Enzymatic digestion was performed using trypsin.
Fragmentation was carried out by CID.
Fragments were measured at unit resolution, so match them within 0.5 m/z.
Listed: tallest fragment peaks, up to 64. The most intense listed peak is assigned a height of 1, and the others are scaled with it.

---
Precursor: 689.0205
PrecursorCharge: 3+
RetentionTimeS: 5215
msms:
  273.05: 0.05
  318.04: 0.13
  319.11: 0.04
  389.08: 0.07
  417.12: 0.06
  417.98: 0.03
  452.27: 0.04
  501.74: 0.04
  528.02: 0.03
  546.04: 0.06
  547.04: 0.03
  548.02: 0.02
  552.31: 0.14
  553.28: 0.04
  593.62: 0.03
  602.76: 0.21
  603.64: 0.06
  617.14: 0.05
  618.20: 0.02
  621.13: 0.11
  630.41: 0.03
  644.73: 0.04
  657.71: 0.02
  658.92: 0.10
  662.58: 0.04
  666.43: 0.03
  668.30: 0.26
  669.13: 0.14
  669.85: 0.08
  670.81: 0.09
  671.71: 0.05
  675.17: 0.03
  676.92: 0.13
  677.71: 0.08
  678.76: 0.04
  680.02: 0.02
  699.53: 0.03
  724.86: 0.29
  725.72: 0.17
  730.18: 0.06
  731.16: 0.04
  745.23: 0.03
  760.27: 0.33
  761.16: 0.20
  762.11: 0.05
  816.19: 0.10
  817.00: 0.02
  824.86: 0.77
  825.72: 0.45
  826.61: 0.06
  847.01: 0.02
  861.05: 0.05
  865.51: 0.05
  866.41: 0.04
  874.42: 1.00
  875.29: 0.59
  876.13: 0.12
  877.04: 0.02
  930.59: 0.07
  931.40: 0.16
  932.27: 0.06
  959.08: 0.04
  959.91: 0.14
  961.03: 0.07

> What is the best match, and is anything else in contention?
FGIVEALMTTVHSMTATQK 0.99

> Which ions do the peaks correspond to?
y_10++ 552.31, y_11++ 602.76, y_12++ 668.30, y_13++ 724.86, y_14++ 760.27, y_15++ 824.86, y_16++ 874.42, y_17++ 931.40, y_17+++ 621.13, b_3 318.04, b_4 417.12, b_18++ or y_18++ 959.91

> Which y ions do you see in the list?
y10, y11, y12, y13, y14, y15, y16 and y17.

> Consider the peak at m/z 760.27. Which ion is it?
The signal at m/z 760.27 corresponds to y_14++, namely the last 14 residues (ALMTTVHSMTATQK), charge 2+.

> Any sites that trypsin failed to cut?
Missed sites: 0.